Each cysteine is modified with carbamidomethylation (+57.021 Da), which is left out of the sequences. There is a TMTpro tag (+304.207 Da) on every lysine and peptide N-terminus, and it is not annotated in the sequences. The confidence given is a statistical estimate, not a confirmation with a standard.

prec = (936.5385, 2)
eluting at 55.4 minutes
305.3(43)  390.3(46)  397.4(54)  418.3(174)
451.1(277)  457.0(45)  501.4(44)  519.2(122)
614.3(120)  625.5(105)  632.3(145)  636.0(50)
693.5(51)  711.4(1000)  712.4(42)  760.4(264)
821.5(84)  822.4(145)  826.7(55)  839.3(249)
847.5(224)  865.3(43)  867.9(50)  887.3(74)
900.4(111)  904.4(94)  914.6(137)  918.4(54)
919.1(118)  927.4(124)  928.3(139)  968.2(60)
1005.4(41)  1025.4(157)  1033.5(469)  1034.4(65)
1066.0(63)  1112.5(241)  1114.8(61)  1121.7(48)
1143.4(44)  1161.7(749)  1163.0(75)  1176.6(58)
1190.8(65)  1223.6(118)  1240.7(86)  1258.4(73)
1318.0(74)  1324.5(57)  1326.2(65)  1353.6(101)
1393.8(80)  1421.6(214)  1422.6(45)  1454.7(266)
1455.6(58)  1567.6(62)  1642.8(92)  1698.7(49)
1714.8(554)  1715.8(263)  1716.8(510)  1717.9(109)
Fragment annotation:
390.3: a1
418.3: b1
451.1: y1
501.4: b2-H2O
519.2: b2
614.3: y2 or b3-H2O
632.3: b3
693.5: y3-H2O
711.4: y3
712.4: y3 M+1
760.4: b4
822.4: y4-NH3
839.3: y4
847.5: b5
887.3: b6-NH3
904.4: b6
927.4: precursor-H2O^2+
1025.4: y6
1033.5: b7
1034.4: b7 M+1
1112.5: y7
1161.7: b8
1223.6: y8-NH3
1240.7: y8 or b9-H2O
1353.6: y9
1393.8: a10
1421.6: b10
1422.6: b10 M+1
1454.7: y10
1455.6: y10 M+1
Peptide: LTIQSGEQPYK (very high)
PTMs: only the fixed ones; Precursor mass error: -1.3 ppm; Bonds covered: 9 of 10; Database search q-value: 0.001; Protein match: NADH dehydrogenase [ubiquinone] iron-sulfur protein 5 (NDUFS5, O43920); Taxon: Homo sapiens; Precursor neutral mass: 1871.062 Da; Cleavage: one end was not made by the enzyme; Stretches of unproven order: P9-Y10

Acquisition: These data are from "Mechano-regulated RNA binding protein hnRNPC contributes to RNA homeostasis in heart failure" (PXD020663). The biological source of the sample is Homo sapiens. Cleaved with trypsin. The measurements used Orbitrap Fusion Lumos as the mass spectrometer and CID for fragmentation. MS2 resolution: low (0.5 m/z tolerance).